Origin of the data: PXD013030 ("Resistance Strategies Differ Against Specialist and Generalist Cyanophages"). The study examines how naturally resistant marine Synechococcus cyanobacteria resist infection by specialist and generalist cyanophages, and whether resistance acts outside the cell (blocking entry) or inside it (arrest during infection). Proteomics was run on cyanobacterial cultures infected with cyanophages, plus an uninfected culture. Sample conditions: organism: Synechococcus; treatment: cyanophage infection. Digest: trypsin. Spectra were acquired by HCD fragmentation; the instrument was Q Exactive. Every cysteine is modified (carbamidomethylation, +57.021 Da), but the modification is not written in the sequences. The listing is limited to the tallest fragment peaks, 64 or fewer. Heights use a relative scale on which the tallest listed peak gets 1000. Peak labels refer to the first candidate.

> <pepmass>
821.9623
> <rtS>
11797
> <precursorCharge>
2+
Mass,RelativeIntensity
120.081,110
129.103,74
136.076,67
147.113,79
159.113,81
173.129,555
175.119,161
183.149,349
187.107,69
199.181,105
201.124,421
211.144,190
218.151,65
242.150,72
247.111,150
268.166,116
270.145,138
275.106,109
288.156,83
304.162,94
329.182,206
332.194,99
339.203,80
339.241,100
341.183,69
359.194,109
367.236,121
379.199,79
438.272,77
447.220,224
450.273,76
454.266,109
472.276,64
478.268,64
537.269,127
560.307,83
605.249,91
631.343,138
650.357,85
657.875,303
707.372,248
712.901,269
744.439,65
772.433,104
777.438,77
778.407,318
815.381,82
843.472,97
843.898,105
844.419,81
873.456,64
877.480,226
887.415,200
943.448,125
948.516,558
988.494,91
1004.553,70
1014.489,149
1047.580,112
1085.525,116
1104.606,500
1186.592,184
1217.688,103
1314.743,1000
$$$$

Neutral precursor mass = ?
Subtract 1.00728 from the m/z and multiply the result by 2: 1641.910 Da.

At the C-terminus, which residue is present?
Lysine [K].

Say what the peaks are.
| m/z | ion |
|---|---|
| 147.11 | y1+ +K |
| 537.27 | y5+ |
| 650.36 | y6+ +L |
| 707.37 | y7+ +G |
| 778.41 | y8+ +A |
| 877.48 | y9+ +V |
| 948.52 | y10+ +A |
| 1047.58 | y11+ +V |
| 1104.61 | y12+ +G |
| 1217.69 | y13+ +I |
| 1314.74 | y14+ +P |
| 657.88 | y14++ |
| 201.12 | b2+ +SL |
| 329.18 | b3+ +Q |
| 129.10 | y1-H2O+ |
| 712.90 | y15-H2O++ |
| 173.13 | a2+ |
| 183.15 | internal-PI-CO |
| 211.14 | internal-PI |
| 242.15 | internal-LQ |
| 268.17 | internal-PIG |
| 339.20 | internal-LQP |
| 367.24 | internal-PIGV |
| 438.27 | internal-PIGVA |
| 120.08 | imm F |

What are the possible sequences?
SLQPIGVAVAGLGFGEK - 0.99

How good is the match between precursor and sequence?
We calculate m/z 821.9618, so the error is +0.6 ppm.

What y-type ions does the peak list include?
y1, y5, y6, y7, y8, y9, y10, y11, y12, y13 and y14.